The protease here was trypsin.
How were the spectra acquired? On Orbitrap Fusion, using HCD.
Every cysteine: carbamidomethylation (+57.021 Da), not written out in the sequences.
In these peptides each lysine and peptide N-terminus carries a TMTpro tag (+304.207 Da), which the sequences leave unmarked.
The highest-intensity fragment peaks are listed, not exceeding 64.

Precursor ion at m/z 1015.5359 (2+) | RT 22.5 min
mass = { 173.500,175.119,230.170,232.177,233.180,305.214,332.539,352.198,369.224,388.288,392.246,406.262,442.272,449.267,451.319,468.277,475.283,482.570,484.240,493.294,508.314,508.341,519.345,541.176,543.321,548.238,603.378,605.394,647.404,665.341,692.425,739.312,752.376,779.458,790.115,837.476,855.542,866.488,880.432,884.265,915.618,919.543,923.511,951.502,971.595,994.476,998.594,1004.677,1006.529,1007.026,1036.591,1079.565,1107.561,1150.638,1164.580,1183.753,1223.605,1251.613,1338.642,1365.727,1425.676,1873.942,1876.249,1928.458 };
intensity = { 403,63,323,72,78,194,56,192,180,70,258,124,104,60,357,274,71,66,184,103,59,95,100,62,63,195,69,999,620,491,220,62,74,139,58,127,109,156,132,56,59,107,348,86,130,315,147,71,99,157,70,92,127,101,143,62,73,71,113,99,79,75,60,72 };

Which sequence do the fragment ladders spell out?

Precursor neutral mass is 2029.057 Da (m/z 1015.5359, charge state 2+).

y series, C-terminal residue first, counted from water plus a proton (19.018):
y1 451.319: +432.301 = K(+304.21)
y2 508.341: +57.022 = G
y3 605.394: +97.053 = P
y4 692.425: +87.031 = S
y5 779.458: +87.033 = S
y6 866.488: +87.030 = S
y7 923.511: +57.023 = G
y8 1036.591: +113.080 = L/I
y9 1150.638: +114.047 = N
y11 1365.727: +215.089 = tentatively N + T, or Q + S, order unknown
Remaining mass between the last y ion and MH+: 664.34 = unidentified residues

b series read N-terminus first; origin at a proton (1.007):
b1 392.246: +391.239 = S with the terminal +304.21
b2 493.294: +101.048 = T
b4 665.341: +172.047 = tentatively D + G, order unknown
b5 752.376: +87.035 = S
b6 880.432: +128.056 = Q
b7 994.476: +114.044 = N
b8 1107.561: +113.085 = L/I
b9 1164.580: +57.019 = G
b10 1251.613: +87.033 = S
b11 1338.642: +87.029 = S
b12 1425.676: +87.034 = S
Gap between the last b ion and the whole peptide (MH+, less water): 586.38 = unidentified residues

That gives ST[gap 172.047]SQNLGSSSPGK; these steps do not settle the rest. L stands for leucine or isoleucine, which have the same mass.

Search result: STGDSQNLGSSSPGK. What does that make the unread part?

172.047 = GD (calculated 172.048)
Calculated mass 2029.057 Da; observed 2029.057 Da.

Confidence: 99%
Explained peaks: 451.319: y1, 508.341: y2, 605.394: y3, 692.425: y4, 779.458: y5, 866.488: y6, 923.511: y7, 1036.591: y8, 1150.638: y9, 1365.727: y11, 392.246: b1, 493.294: b2, 665.341: b4, 752.376: b5, 880.432: b6, 994.476: b7, 1107.561: b8, 1164.580: b9, 1251.613: b10, 1338.642: b11, 1425.676: b12, 475.283: b2-18, 1079.565: a8, 1006.529: precursor-18^2, 1007.026: precursor-17^2, 305.214: cleaved tag